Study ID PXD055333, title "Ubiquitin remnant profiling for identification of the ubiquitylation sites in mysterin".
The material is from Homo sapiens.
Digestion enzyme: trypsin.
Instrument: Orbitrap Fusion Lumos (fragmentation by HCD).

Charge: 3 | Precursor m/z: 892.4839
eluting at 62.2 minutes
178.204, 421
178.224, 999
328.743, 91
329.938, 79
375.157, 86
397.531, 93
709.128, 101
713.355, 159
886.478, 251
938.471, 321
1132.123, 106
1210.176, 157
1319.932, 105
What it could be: {"QQGVLALRPYLQK(+114.04)QPQPSPAEGR": 0.60, "another sequence or form": 0.40}
Precursor neutral mass: 2674.430 Da
Fragment matches:
178.204, 421 <?>
178.224, 999 <?>
328.743, 91 <?>
329.938, 79 <?>
375.157, 86 <?>
397.531, 93 <?>
709.128, 101 <?>
713.355, 159 <y7>
886.478, 251 <p-H2O^3+>
938.471, 321 <y9>
1132.123, 106 <y19^2+>
1210.176, 157 <y21^2+>
1319.932, 105 <?>